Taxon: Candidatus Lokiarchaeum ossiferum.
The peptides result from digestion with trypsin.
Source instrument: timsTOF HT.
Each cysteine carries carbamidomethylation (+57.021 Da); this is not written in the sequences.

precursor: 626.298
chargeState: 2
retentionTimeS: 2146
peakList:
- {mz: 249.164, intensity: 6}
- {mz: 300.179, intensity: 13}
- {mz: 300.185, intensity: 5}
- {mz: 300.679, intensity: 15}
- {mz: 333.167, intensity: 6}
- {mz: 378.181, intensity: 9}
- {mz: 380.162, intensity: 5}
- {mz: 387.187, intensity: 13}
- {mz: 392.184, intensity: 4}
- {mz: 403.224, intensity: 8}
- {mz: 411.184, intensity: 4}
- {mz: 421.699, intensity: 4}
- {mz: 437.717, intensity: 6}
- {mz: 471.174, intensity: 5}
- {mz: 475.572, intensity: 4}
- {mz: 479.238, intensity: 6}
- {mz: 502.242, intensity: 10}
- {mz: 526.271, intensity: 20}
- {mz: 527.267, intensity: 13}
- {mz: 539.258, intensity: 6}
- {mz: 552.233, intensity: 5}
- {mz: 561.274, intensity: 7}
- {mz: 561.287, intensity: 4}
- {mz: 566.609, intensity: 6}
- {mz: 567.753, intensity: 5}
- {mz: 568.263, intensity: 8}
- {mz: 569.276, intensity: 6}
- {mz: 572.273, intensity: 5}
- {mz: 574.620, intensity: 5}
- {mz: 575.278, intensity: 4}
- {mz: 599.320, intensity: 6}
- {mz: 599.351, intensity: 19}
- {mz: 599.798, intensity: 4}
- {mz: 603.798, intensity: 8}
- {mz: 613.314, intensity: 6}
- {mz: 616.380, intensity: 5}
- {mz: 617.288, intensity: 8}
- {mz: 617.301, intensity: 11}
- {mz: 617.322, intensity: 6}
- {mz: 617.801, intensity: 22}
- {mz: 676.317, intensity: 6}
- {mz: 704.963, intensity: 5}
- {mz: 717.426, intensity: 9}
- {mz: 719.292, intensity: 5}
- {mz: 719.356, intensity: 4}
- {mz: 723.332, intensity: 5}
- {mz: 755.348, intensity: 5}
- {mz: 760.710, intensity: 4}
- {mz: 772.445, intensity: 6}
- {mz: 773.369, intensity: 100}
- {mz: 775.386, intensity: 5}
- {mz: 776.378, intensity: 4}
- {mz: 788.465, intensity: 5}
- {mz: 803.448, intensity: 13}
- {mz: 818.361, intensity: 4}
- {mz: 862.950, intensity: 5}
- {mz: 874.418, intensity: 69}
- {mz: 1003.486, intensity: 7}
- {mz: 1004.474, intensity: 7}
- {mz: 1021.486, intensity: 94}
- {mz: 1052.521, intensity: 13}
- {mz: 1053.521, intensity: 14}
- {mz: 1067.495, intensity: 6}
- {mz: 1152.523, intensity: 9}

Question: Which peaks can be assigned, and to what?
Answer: 561.287 = y5 | 676.317 = y6 +D | 773.369 = y7 +P | 387.187 = y7^2+ | 874.418 = y8 +T | 437.717 = y8^2+ | 1021.486 = y9 +F | 1152.523 = y10 +M | 378.181 = b3 +VMF | 479.238 = b4 +T | 755.348 = y7-H2O | 1003.486 = y9-H2O | 1004.474 = y9-NH3 | 502.242 = y9-H2O^2+ | 567.753 = y10-H2O^2+ | 568.263 = y10-NH3^2+ | 617.288 = precursor-H2O^2+ | 380.162 = internal-MFT | 471.174 = internal-PDEE

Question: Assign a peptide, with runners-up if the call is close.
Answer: VMFTPDEEVGK (99%)